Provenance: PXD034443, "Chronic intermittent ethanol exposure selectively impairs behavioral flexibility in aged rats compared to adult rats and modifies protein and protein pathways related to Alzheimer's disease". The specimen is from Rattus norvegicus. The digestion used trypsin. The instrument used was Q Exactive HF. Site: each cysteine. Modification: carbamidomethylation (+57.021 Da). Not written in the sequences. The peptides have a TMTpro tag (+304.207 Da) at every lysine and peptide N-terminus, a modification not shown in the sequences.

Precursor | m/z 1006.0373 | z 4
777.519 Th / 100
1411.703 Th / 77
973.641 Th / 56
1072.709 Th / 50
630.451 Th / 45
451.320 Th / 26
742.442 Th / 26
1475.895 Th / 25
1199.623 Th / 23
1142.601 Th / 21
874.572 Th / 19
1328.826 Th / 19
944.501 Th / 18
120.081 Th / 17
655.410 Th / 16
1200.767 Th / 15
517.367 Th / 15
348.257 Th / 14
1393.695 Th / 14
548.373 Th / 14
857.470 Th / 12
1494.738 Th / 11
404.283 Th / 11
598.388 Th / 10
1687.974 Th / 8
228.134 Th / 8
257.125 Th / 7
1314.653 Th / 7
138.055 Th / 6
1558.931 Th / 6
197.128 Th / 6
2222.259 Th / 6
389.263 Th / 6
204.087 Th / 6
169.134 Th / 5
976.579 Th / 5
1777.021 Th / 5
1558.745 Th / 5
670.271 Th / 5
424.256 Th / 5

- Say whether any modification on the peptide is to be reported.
  Yes, it bears oxidation on M20.

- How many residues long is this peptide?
  Residues: 31.

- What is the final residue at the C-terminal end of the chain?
  K (lysine).

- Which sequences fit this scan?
  VLIFPVVQQFTEAFVQALQM[Oxidation]PDGPTSDSGFK [very strong]

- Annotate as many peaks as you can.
  777.519 (b4), 1411.703 (y11), 973.641 (b6), 1072.709 (b7), 630.451 (b3), 451.320 (y1), 742.442 (y4), 1475.895 (b10), 1199.623 (y9), 1142.601 (y8), 874.572 (b5), 1328.826 (b9), 944.501 (y6), 120.081 (imm F), 655.410 (y3), 1200.767 (b8), 517.367 (b2), 1393.695 (y11-H2O), 857.470 (y5), 1494.738 (y12-CH4SO), 404.283 (b1), 598.388 (y2), 1687.974 (b12-H2O), 228.134 (internal VQ), 257.125 (internal QQ), 1314.653 (y10), 1558.931 (b11-H2O), 197.128 (internal PV), 2222.259 (b17), 169.134 (internal PV-CO), 1777.021 (b13), 1558.745 (y12), 424.256 (internal PVVQ)

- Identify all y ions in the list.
  y1, y2, y3, y4, y5, y6, y8, y9, y10, y11 and y12.

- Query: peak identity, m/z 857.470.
  Ion: y5. m/z: 857.470. Corresponds to the last 5 residues (DSGFK), charge 1+.

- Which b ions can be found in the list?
  b1, b2, b3, b4, b5, b6, b7, b8, b9, b10, b13 and b17.

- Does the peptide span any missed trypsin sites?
  It has none.